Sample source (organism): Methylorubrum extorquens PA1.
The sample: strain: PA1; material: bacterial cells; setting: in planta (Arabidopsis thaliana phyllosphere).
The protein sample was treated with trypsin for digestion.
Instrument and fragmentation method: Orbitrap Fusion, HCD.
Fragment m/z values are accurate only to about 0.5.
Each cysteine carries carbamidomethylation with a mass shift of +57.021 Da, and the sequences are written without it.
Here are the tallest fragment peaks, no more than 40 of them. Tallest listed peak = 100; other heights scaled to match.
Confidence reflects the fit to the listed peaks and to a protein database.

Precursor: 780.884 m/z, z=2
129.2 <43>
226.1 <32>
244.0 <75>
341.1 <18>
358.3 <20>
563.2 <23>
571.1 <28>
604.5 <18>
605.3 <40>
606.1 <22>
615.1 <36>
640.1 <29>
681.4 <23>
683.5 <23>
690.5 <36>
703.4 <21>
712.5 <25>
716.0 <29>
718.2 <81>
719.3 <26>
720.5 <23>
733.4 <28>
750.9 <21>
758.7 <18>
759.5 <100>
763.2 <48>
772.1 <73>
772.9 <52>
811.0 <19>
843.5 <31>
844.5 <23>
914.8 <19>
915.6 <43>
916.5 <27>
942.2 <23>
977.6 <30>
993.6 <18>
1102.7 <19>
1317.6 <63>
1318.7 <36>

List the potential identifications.
(carb)-SASCRIPWTTNPK (confidence 0.85)

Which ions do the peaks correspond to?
{"y2": 244.0, "y3": 358.3, "y7": 843.5, "y12^2": 716.0, "b5": 605.3, "b6": 718.2, "b9": 1102.7, "b11": 1317.6, "y1-H2O": 129.2, "y2-H2O": 226.1, "y3-NH3": 341.1, "p-H2O^2": 772.1, "b6 isotope": 719.3, "b11 isotope": 1318.7}

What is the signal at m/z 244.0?
m/z 244.0 corresponds to y2, i.e. the last 2 residues (PK), charge 1+.

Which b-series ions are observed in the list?
b5, b6, b9 and b11.